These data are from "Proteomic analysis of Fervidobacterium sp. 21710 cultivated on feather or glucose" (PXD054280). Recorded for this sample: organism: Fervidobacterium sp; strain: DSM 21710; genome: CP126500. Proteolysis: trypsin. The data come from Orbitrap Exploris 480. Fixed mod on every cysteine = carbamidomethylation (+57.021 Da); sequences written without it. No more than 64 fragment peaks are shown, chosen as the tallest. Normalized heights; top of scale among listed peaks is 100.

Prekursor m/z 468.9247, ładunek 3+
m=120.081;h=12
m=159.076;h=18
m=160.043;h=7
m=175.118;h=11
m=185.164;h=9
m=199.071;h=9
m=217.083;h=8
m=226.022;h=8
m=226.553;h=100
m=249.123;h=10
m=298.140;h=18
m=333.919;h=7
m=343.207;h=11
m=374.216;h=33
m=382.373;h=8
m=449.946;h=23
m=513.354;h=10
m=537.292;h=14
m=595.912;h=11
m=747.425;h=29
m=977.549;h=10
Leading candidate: DTVITGAPLGHPAR (very likely, 90%)
Mass error: +0.1 ppm
Explained intensity: 36%
Bonds covered: 5 of 13
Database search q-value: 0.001
Protein match: Enoyl-[acyl-carrier-protein] reductase FabK (fabK, A0A7V4KBK1)
Protein positions: 221-234
Neutral mass: 1403.752 Da
Order not fixed by the main ion series: D1-T2, V3-A7, P8-L9, G10-H11, P12-A13
Ion assignments: 175.118 -> y1, 199.071 -> b2-H2O, 217.083 -> b2, 298.140 -> b3-H2O, 343.207 -> y3, 374.216 -> y7^2, 537.292 -> y5, 747.425 -> y7